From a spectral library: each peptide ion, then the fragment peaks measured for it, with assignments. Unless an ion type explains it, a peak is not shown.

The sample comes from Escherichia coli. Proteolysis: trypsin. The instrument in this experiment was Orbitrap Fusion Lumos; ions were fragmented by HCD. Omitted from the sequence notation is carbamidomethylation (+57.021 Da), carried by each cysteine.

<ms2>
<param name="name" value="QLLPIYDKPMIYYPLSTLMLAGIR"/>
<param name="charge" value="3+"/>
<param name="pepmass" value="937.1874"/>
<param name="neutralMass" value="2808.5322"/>
<mz_array>175.120 183.150 211.145 214.156 224.140 242.151 337.225 338.209 345.226 355.235 374.209 416.263 489.236 529.348 586.349 617.332 660.389 667.881 738.406 773.473 811.428 819.936 874.521 931.185 961.553 1074.637 1123.095 1171.690 1228.164 1284.708 1285.208 1334.754 1475.798 1497.818 1621.844 1638.864 1838.996</mz_array>
<intensity_array>4 11 8 18 6 40 11 5 9 56 6 10 10 7 27 10 15 11 5 10 4 10 14 26 25 12 7 100 82 11 19 19 5 18 6 9 19</intensity_array>
<ann>"y1+" "internal LP-CO" "internal LP" "a2+" "b2-H2O+" "b2+" "b3-H2O+" "b3-NH3+" "y3+" "b3+" "internal PIY" "y4+" "internal PIYD" "y5+" "y11++" "internal PIYDK" "y6+" "y12++" "b12++" "y7+" "b13-NH3++" "b13++" "y8+" "precursor-H2O+++" "y9+" "y10+" "y19++" "y11+" "y21++" "y22++" "y22++ iso1" "y12+" "b12+" "y13+" "b13-NH3+" "b13+" "y16+"</ann>
</ms2>
Probability: 99%

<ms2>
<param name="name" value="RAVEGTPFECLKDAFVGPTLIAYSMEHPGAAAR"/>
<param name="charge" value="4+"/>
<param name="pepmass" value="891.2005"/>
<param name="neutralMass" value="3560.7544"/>
<mz_array>175.120 542.307 614.328 679.367 752.370 787.888 808.409 858.450 861.424 871.442 886.950 887.196 887.451 910.958 987.493 988.501 1026.483 1030.020 1087.545 1189.545</mz_array>
<intensity_array>33 100 32 54 44 38 31 32 35 81 54 73 68 66 36 36 61 45 51 58</intensity_array>
<ann>"y1+" "y6+" "b6+" "y7+" "b13++" "b14++" "y8+" "b8+" "b15++" "y17++" "precursor-NH3++++" "precursor-NH3++++ iso1" "precursor-NH3++++ iso2" "b16++" "b9+" "b9+ iso1" "y10+" "y20++" "y21++" "y11+"</ann>
</ms2>
Probability: 99%